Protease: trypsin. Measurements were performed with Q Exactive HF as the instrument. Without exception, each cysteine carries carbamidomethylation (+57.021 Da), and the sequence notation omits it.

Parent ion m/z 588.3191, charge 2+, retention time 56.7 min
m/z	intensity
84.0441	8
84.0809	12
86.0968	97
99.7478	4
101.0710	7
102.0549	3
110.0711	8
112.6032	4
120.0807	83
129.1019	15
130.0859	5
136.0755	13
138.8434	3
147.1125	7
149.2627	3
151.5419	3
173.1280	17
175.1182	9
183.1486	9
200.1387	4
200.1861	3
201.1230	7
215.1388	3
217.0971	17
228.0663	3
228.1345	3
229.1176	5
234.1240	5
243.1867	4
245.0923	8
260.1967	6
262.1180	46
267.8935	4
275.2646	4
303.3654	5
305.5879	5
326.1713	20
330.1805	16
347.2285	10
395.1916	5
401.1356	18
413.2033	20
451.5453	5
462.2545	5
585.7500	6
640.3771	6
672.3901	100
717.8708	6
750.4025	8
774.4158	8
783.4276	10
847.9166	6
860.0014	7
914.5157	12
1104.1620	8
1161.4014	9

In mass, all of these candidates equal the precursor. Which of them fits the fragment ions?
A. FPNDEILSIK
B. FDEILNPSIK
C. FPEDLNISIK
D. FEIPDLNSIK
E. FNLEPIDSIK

E (FNLEPIDSIK).

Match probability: 0.99
Identified fragments:
672.3901  y6
86.0968  L/I immonium
120.0807  F immonium
262.1180  b2
413.2033  internal PIDS
326.1713  internal PID
173.1280  internal SI-CO
129.1019  y1-H2O
914.5157  y8
84.0809  K-NH3 immonium
783.4276  y7-H2O
347.2285  y3
84.0441  E-H2O immonium
245.0923  b2-NH3
147.1125  y1
201.1230  internal SI
260.1967  y2
229.1176  internal ID
462.2545  y4
130.0859  y1-NH3
234.1240  a2
200.1387  internal NL-CO
102.0549  E immonium
228.1345  internal NL